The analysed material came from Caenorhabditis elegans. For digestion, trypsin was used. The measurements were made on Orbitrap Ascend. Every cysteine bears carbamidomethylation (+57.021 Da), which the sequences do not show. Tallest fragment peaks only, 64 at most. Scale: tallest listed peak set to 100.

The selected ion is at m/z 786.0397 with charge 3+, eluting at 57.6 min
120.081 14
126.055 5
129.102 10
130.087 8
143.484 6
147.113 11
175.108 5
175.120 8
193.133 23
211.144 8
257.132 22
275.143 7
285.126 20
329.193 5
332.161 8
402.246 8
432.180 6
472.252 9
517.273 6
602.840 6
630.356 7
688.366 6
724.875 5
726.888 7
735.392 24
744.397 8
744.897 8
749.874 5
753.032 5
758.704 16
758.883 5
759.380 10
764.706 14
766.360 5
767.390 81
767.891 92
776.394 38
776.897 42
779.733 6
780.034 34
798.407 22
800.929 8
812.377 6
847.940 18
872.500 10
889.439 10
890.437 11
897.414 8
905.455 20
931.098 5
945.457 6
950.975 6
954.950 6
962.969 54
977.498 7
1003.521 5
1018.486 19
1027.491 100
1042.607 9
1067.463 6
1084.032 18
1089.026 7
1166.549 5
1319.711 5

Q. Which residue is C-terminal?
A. Lysine [K].

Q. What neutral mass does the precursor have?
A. It is 2355.097 Da, since (m/z − 1.00728) × 3 gives that value.

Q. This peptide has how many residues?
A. It contains 19 residues.

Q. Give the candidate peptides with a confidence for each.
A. (ac)-M(ox)LEDDVFEDTANKICKLEK, strong, 85%

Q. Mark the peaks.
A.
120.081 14 immonium F
126.055 5 ?
129.102 10 y1-H2O
130.087 8 y1-NH3
143.484 6 ?
147.113 11 y1
175.108 5 ?
175.120 8 ?
193.133 23 ?
211.144 8 ?
257.132 22 ?
275.143 7 a2
285.126 20 b2-H2O
329.193 5 ?
332.161 8 ?
402.246 8 ?
432.180 6 b3
472.252 9 ?
517.273 6 ?
602.840 6 y10^2
630.356 7 ?
688.366 6 ?
724.875 5 y12^2
726.888 7 ?
735.392 24 ?
744.397 8 ?
744.897 8 ?
749.874 5 ?
753.032 5 ?
758.704 16 ?
758.883 5 ?
759.380 10 ?
764.706 14 precursor-CH4SO^3
766.360 5 ?
767.390 81 ?
767.891 92 ?
776.394 38 ?
776.897 42 ?
779.733 6 ?
780.034 34 precursor-H2O^3
798.407 22 y13^2
800.929 8 ?
812.377 6 ?
847.940 18 y14^2
872.500 10 ?
889.439 10 ?
890.437 11 ?
897.414 8 ?
905.455 20 y15^2
931.098 5 ?
945.457 6 ?
950.975 6 ?
954.950 6 ?
962.969 54 y16^2
977.498 7 ?
1003.521 5 ?
1018.486 19 y17-H2O^2
1027.491 100 y17^2
1042.607 9 ?
1067.463 6 ?
1084.032 18 y18^2
1089.026 7 ?
1166.549 5 ?
1319.711 5 ?

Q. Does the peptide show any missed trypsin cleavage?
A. 2 found, after K13 and K16.

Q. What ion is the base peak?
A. The signal at m/z 1027.491 corresponds to y17^2, namely the last 17 residues (EDDVFEDTANKICKLEK), charge 2+.

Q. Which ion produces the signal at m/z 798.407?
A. Peak at m/z 798.407, assigned y13^2: the last 13 residues (FEDTANKICKLEK), charge 2+.

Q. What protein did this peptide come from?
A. Chromosome condensation protein dpy-27 (dpy-27, P48996), residues 1112 to 1130.